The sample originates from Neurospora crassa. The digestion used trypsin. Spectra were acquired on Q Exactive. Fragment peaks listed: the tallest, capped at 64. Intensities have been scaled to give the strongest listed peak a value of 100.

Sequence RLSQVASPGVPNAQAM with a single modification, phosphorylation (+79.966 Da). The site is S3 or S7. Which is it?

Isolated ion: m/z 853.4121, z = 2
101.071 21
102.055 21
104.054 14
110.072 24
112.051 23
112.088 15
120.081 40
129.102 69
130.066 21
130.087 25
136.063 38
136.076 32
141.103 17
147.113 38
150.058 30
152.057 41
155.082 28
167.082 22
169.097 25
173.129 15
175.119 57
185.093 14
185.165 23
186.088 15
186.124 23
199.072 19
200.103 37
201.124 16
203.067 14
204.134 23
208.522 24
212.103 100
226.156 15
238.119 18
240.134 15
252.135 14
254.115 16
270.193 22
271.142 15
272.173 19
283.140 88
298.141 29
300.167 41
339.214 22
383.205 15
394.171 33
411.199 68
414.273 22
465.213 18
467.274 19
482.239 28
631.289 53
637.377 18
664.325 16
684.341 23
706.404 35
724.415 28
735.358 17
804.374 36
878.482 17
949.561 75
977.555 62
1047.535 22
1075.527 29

The residue carrying it is S3: RLS[+79.9663]QVASPGVPNAQAM. What is seen for b5 at 664.325 and b6 at 735.358 fits S3 and does not fit S7.

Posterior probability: 0.99
Peak identities:
y1 150.058
y6 631.289
b2 270.193
b5 664.325
b6 735.358
b10 1075.527
b3-98 339.214
b4-98 467.274
b6-98 637.377
b7-98 724.415
b7-18 804.374
b9-98 878.482
b10-98 977.555
a10 1047.535
int. AQA 271.142
int. PNA 283.140
int. PNAQ 411.199
int. PNAQA 482.239
imm Q 101.071
imm M 104.054
imm R-17 112.088